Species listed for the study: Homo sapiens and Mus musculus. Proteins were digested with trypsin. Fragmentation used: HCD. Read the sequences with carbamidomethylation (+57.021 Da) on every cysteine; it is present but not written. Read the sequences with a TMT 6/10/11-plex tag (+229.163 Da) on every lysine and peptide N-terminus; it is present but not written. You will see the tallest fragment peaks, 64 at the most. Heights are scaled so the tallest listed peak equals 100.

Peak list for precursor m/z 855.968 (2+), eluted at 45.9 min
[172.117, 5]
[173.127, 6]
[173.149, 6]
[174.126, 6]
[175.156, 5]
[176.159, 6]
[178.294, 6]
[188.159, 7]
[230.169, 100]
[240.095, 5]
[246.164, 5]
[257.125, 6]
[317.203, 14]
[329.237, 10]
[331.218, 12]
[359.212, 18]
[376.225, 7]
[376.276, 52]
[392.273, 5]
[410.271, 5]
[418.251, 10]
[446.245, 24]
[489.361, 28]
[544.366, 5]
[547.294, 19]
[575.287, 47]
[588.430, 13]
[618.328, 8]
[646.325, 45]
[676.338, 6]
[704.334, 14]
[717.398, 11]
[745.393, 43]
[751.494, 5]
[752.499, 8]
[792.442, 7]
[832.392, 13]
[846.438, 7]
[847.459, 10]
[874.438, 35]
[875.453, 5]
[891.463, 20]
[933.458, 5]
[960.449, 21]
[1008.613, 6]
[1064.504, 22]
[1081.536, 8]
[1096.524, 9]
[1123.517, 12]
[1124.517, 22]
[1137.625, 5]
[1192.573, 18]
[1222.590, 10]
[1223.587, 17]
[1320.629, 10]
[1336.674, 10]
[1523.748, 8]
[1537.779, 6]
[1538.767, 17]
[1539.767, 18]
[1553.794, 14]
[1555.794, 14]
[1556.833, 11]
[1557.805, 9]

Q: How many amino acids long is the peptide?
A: The peptide is 10 residues long.

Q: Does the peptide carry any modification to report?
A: No, nothing to report.

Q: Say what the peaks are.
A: y1 (376.276), y2 (489.361), y3 (588.430), y4 (751.494), b1 (317.203), b2 (446.245), b3 (575.287), b4 (704.334), b5 (832.392), b6 (960.449), b7 (1123.517), b8 (1222.590), a2 (418.251), a3 (547.294), a4 (676.338), precursor-NH3++ (847.459), int(YVI) (376.225), intact tag (230.169)

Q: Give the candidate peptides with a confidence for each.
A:
* SEEEQQYVIK	99%